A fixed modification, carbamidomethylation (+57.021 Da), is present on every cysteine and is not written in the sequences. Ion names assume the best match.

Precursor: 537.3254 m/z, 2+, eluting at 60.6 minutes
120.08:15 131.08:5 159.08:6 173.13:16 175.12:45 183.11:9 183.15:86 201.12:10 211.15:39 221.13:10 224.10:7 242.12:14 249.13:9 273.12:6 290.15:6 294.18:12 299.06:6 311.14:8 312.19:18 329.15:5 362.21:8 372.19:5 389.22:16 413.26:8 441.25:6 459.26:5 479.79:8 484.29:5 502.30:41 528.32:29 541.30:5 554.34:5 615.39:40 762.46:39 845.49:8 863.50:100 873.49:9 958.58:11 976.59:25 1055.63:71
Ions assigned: y1+ +R = 175.12, y2+ +D = 290.15, y3+ +V = 389.22, y4+ +L = 502.30, y5+ +L = 615.39, y6+ +F = 762.46, y7+ +T = 863.50, y8+ +L = 976.59, b2+ +PL = 211.15, b3+ +T = 312.19, b4+ +F = 459.26, y2-NH3+ = 273.12, y3-NH3+ = 372.19, y4-H2O+ = 484.29, y7-H2O+ = 845.49, y8-H2O+ = 958.58, y8-H2O++ = 479.79, b3-H2O+ = 294.18, b4-H2O+ = 441.25, b5-H2O+ = 554.34, a2+ = 183.15, precursor-H2O++ = 528.32, int TF-CO = 221.13, int TF = 249.13, int LTF = 362.21, F immonium = 120.08
Call: PLTFLLVDR 0.99
Theoretical neutral mass: 1072.6281 Da
Precursor error: +7.6 ppm
Share of listed intensity explained: 77%
Backbone bonds with an ion: 8 of 8
Species: Homo sapiens
Measured neutral mass: 1072.636 Da

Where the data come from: Derived from Homo sapiens. The method of fragmentation was HCD.